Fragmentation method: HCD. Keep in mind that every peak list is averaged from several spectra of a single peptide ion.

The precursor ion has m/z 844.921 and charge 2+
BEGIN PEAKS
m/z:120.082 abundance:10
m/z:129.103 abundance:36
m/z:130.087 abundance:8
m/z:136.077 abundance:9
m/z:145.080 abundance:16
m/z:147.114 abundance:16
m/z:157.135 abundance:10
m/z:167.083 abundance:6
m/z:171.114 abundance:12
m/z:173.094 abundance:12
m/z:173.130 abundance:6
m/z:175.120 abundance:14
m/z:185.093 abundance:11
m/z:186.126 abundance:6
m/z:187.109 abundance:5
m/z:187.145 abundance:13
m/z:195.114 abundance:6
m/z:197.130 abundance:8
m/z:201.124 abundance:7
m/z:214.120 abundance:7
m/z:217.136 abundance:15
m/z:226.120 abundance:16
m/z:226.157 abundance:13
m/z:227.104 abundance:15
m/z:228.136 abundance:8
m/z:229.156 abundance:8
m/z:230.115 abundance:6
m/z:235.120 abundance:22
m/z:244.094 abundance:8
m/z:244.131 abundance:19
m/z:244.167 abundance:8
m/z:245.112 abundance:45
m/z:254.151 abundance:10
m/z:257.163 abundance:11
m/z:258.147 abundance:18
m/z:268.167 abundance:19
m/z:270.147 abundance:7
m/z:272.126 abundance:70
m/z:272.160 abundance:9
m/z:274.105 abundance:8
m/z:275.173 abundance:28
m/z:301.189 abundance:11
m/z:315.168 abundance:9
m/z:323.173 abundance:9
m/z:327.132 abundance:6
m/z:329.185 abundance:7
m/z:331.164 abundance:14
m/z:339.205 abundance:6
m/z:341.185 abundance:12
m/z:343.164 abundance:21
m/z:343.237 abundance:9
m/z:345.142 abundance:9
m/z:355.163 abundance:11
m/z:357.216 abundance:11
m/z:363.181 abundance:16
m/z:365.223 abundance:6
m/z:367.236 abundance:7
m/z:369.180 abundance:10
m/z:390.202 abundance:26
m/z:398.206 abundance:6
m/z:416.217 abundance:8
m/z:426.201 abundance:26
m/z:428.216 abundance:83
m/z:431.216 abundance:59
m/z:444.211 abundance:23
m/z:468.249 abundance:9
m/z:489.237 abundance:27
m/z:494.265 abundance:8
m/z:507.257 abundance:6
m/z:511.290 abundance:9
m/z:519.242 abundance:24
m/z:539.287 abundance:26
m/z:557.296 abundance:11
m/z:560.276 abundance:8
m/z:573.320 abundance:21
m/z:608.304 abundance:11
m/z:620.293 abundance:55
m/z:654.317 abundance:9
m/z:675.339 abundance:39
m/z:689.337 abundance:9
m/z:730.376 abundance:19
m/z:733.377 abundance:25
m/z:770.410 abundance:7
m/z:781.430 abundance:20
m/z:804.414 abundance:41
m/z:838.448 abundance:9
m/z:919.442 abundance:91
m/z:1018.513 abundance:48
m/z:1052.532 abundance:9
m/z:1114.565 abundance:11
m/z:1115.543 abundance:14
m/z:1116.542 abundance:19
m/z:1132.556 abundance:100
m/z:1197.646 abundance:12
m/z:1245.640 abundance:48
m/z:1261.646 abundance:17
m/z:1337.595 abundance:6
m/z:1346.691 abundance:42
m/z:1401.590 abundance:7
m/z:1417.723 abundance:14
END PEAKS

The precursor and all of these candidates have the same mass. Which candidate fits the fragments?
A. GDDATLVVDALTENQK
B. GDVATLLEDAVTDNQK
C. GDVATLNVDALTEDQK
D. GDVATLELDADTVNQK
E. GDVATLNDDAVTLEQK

Option C. Looking at matched b and y ions, we get 2 for A, 10 for B, 18 for C, 10 for D and 11 for E.

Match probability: 99%
Labelled peaks: 129.10 y1-H2O, 130.09 y1-NH3, 147.11 y1, 171.11 internal VA, 173.09 internal AT, 186.13 internal NV-CO, 214.12 internal NV, 228.14 internal LN, 244.09 internal DQ, 244.13 a3, 254.15 internal VAT-H2O, 257.16 y2-H2O, 258.15 y2-NH3, 272.13 b3, 272.16 internal VAT, 275.17 y2, 315.17 a4, 329.19 internal TLN, 343.16 b4, 390.20 y3, 416.22 a5, 426.20 b5-H2O, 444.21 b5, 519.24 y4, 539.29 b6-H2O, 557.30 b6, 620.29 y5, 654.32 b7-NH3, 733.38 y6, 770.41 b8, 804.41 y7, 919.44 y8, 1018.51 y9, 1052.53 b11-NH3, 1132.56 y10, 1245.64 y11, 1346.69 y12, 1417.72 y13